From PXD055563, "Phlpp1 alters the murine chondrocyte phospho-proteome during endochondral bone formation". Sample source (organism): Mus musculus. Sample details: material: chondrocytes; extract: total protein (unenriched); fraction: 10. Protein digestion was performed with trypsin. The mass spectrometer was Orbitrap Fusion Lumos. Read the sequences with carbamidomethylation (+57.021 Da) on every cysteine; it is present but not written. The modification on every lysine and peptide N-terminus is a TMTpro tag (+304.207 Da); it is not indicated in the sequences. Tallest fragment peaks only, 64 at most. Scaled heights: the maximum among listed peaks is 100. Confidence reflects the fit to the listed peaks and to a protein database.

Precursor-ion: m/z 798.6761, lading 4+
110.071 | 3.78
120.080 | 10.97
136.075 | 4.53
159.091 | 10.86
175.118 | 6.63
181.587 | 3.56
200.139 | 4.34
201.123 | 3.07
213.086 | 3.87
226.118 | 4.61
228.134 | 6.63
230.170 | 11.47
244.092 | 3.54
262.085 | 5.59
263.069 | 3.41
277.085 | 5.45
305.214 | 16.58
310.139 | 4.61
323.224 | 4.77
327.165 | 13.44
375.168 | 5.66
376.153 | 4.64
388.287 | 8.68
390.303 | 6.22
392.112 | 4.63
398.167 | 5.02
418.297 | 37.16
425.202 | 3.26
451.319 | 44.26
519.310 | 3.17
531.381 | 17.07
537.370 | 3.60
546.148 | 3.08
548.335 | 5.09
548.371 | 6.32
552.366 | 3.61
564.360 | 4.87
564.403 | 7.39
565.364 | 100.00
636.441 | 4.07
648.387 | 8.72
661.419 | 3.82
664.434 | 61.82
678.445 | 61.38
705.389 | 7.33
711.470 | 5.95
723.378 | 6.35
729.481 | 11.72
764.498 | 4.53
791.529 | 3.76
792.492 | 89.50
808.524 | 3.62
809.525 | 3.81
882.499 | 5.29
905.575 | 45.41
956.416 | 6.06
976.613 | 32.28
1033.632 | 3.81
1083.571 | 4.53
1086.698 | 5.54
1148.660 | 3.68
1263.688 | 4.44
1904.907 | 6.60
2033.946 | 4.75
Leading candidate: LFVQLAGDDM[Oxidation]EVSATELM[Oxidation]NILNK, 99%
Molecular formula: C127[13C]14H233N29[15N]4O45S2 | Theoretical neutral mass: 3190.6751 Da | Precursor error: +0.1 ppm | Share of listed intensity explained: 73% | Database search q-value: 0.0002 | Protein match: Calpain small subunit 1 (Capns1, O88456) | Protein's organism: Mus musculus | Precursor neutral mass: 3190.675 Da
Fragment annotation:
b2 565.364
b4 792.492
b3 664.434
y3 678.445
b5 905.575
y1 451.319
b1 418.297
b6 976.613
tag ion 305.214
F immonium 120.080
int. VQ 228.134
a1 390.303
int. LM[Oxidation]N 375.168
int. M[Oxidation]N 262.085
int. M[Oxidation]E 277.085
y2-NH3 548.335
int. M[Oxidation]EV 376.153
int. DM[Oxidation]E 392.112
a4 764.498
b9 1263.688
int. VQ-CO 200.139
a3 636.441
y3-NH3 661.419
b7 1033.632
y4 791.529
b8 1148.660
a2 537.370
int. AGD 244.092
int. DM[Oxidation] 263.069